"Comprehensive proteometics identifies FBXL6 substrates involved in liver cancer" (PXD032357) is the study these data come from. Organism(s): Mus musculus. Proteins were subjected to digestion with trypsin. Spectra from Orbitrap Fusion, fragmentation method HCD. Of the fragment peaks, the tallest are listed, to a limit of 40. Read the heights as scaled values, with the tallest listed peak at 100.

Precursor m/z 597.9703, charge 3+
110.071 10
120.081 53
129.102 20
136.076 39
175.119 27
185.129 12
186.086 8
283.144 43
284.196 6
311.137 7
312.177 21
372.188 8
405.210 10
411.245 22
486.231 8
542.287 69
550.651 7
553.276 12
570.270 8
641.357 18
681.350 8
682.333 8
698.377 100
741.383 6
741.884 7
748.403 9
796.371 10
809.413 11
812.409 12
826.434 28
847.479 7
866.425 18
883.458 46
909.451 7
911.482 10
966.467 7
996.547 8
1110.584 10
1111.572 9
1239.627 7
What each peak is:
175.119  y(1) +R
312.177  y(2) +H
411.245  y(3) +V
542.287  y(4) +M
641.357  y(5) +V
698.377  y(6) +G
826.434  y(7) +Q
883.458  y(8) +G
996.547  y(9) +L
1110.584  y(10) +N
1239.627  y(11) +E
741.383  y(12) 2+ +K[GG]
311.137  b(2) +FY
553.276  b(3) +K[GG]
796.371  b(5) +EN
909.451  b(6) +L
966.467  b(7) +G
681.350  y(6)-NH3
809.413  y(7)-NH3
405.210  y(7)-NH3 2+
866.425  y(8)-NH3
283.144  a(2)
186.086  internal GQ
372.188  internal K[GG]E
486.231  internal K[GG]EN
110.071  imm H
120.081  imm F
136.076  imm Y
741.884  y(12) 2+ M+1
Rank 1: FYK[GG]ENLGQGVMVHR, secure
Chemical formula: C79H122N24O22S | Intensity explained: 85% | Backbone bonds with an ion: 12 of 13 | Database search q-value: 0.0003 | Observed mass: 1790.889 Da | Residues whose order the peaks leave open: F1-Y2